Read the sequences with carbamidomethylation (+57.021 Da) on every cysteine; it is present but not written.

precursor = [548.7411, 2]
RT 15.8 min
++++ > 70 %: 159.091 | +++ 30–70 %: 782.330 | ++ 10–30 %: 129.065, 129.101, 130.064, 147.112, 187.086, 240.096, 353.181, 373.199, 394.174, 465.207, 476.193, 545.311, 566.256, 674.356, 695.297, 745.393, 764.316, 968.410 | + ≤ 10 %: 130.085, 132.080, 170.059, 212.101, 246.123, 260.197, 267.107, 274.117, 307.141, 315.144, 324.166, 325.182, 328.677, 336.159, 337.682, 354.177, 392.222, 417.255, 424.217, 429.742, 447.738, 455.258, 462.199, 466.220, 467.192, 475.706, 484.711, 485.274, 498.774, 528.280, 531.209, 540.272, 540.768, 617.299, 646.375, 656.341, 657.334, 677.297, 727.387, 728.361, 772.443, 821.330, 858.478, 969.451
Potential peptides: {"GAWSETASCK": "99%"}
Mods: only the fixed ones
Monoisotopic mass: 1095.4655 Da
Precursor error: +1.9 ppm
Bonds covered: 8 of 9
Source protein: Host cell factor homolog hcf-1 (hcf-1, G5EC23)
Location: 625-634
Protein's organism: Caenorhabditis elegans
Neutral mass: 1095.468 Da
Order not fixed by the main ion series: G1-A2
Marked peaks: 159.091 imm W; 782.330 y7; 566.256 y5; 695.297 y6; 129.101 y1-H2O; 394.174 y3; 147.112 y1; 476.193 y8-NH3 2+; 968.410 y8; 465.207 y4; 764.316 y7-H2O; 129.065 b2; 307.141 y2; 130.085 y1-NH3; 315.144 b3; 274.117 int(WS); 484.711 y8 2+; 677.297 y6-H2O; 246.123 int(WS-CO); 531.209 b5; 475.706 y8-H2O 2+

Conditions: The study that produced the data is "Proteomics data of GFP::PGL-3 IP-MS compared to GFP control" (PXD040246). Biological source: Caenorhabditis elegans. Digestion enzyme: trypsin. The instrument was Orbitrap Exploris 480, and the fragmentation method was HCD.